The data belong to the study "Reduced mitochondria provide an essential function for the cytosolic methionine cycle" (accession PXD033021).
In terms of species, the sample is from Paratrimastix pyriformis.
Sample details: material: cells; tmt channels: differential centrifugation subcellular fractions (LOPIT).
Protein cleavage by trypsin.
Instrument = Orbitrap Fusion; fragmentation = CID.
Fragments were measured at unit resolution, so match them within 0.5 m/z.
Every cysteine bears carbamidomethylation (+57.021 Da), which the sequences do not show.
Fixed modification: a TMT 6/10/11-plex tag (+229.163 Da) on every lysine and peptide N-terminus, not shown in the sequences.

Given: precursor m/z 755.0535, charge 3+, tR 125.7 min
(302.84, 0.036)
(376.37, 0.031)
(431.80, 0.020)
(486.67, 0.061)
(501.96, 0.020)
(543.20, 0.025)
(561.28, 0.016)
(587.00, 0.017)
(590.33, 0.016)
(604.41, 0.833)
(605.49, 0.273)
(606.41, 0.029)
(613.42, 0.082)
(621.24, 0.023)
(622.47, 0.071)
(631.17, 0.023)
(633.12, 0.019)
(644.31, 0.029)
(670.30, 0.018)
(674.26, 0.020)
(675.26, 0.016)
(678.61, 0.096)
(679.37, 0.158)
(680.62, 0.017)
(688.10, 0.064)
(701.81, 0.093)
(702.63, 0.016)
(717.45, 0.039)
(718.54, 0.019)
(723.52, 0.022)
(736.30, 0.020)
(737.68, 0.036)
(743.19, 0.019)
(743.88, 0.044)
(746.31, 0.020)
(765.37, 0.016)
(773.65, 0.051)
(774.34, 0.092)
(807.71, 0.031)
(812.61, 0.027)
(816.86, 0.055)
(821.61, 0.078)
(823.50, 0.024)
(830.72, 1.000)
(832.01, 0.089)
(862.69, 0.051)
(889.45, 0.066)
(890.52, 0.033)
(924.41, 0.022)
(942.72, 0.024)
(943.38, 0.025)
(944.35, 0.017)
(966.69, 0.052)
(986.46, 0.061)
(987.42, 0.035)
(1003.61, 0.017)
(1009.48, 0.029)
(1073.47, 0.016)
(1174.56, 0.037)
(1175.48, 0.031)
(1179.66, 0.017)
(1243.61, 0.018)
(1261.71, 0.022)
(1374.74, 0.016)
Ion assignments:
m/z 376.37: y1
m/z 604.41: y3
m/z 302.84: y3 2+
m/z 717.45: y4
m/z 889.45: y6
m/z 501.96: y7 2+
m/z 621.24: b3
m/z 823.50: b5
m/z 986.46: b6
m/z 1073.47: b7
m/z 1174.56: b8
m/z 1261.71: b9
m/z 1374.74: b10
m/z 830.72: b13 2+
m/z 622.47: b9-H2O 2+
m/z 678.61: b10-H2O 2+
m/z 774.34: y5 or b12 2+
m/z 605.49: y3 isotope
m/z 718.54: y4 isotope
m/z 890.52: y6 isotope
m/z 987.42: b6 isotope
m/z 1175.48: b8 isotope
Best match: MM(ox)LDSYSTSLN(deam)GIPMK (0.65); M(ox)MLDSYSTSLN(deam)GIPMK (0.30)
These differ only in where the modification sits.
Protein match: Integral membrane protein (PAPYR_4667, A0ABQ8ULN5) | Protein positions: 6-21 | Protein's organism: Paratrimastix pyriformis